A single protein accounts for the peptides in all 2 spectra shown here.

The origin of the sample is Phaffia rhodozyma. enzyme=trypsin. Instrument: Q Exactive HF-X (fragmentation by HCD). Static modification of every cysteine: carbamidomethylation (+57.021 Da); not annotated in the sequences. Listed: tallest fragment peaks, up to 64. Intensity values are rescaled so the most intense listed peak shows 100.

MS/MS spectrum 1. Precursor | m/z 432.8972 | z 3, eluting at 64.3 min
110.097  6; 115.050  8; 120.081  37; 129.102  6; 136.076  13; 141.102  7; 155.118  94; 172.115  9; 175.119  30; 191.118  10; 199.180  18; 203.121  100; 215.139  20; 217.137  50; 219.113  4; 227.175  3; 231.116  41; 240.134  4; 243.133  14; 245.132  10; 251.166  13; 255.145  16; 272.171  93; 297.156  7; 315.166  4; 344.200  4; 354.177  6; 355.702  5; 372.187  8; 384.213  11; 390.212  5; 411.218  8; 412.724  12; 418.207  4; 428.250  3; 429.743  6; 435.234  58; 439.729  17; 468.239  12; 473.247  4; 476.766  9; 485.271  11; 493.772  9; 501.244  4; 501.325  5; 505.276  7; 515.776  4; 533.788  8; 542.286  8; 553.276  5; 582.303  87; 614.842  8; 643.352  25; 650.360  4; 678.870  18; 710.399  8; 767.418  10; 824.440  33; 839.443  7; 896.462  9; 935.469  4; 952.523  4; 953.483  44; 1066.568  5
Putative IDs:
  VMIEK[GG]FYPR 99%
Explained peaks:
203.12 → a2
272.17 → y2
582.30 → y4
435.23 → y3
217.14 → int MI-CO
953.48 → y6
231.12 → b2
120.08 → immonium F
824.44 → y5
175.12 → y1
215.14 → int IE-CO
255.15 → y2-NH3
243.13 → int IE
136.08 → immonium Y
412.72 → y5 2+
468.24 → y6-H2O 2+
485.27 → int IEK[GG]
245.13 → int MI
533.79 → y7 2+
372.19 → int EK[GG]
354.18 → int EK[GG]-H2O
1066.57 → y7
390.21 → int K[GG]F
553.28 → b8-NH3 2+
418.21 → y3-NH3
473.25 → b4
935.47 → y6-H2O
344.20 → b3

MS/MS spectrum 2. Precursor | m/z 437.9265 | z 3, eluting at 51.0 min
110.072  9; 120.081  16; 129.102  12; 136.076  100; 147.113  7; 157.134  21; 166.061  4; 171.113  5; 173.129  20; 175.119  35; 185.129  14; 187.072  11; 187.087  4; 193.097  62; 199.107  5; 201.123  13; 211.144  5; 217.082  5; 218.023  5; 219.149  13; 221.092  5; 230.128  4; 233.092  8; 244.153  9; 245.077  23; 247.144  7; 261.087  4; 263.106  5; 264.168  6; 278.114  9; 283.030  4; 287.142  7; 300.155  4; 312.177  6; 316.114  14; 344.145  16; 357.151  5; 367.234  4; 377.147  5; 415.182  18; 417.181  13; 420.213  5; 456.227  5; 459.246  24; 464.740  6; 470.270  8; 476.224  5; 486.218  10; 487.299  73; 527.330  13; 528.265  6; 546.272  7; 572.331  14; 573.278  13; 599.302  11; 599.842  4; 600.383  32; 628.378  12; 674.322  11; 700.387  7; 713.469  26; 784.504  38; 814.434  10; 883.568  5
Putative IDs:
  IADEVAIIPSKR 99%
Explained peaks:
487.30 → y4
784.50 → y7
175.12 → y1
600.38 → y5
713.47 → y6
157.13 → a2
415.18 → int ADEV
344.15 → int DEV
316.11 → int ADE
185.13 → b2
599.30 → b6
244.15 → y4 2+
470.27 → y4-NH3
528.27 → b5
883.57 → y8
300.16 → b3
599.84 → y11 2+

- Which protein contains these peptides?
  40s ribosomal protein s17 (A0A0F7SNK2).

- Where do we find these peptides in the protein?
  VMIEKFYPR (71-79), IADEVAIIPSKR (90-101).

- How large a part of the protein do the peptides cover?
  21 of its 206 residues (10%).